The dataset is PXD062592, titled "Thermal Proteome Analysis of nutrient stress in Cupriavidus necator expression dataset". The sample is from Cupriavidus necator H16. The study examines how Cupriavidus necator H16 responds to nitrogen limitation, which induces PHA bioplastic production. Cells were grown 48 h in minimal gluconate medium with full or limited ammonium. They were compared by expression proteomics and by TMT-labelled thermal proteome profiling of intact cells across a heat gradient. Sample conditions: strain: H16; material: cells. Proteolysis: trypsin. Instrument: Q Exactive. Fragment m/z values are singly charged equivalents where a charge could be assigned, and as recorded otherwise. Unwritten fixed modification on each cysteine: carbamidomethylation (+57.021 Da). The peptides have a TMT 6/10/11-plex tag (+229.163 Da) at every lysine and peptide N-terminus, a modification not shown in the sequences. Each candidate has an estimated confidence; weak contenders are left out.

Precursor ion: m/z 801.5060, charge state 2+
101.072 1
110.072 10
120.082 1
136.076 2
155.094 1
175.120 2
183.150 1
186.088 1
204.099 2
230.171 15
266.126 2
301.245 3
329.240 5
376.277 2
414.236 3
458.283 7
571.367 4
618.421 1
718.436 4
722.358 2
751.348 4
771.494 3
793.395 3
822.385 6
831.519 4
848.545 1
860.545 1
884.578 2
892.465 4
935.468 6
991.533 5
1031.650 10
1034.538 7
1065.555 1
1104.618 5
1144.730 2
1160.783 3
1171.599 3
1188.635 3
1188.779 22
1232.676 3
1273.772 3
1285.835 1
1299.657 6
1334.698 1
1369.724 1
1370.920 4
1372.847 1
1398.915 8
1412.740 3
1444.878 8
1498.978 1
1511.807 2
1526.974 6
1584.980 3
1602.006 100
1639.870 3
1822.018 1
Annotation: y2 204.10, y4 414.24, y5 771.49, y6 884.58, y7 1031.65, y8 1144.73, y9 1273.77, b1 329.24, b2 458.28, b3 571.37, b4 718.44, b5 831.52, b6 1188.78, b7 1285.84, b8 1398.92, b9 1526.97, y2-H2O 186.09, a1 301.25, a6 1160.78, a8 1370.92, a9 1498.98, p 1602.01, int. FLK 618.42, immonium Q 101.07, immonium F 120.08, intact tag 230.17
Possible sequences:
#1 VEIFLKPIQG (almost certain, 99%)
Modified residues: only the fixed ones
Molecular formula: C71[13C]8H130N14[15N]2O18
Calculated mass: 1600.9958 Da
Precursor neutral mass: 1600.997 Da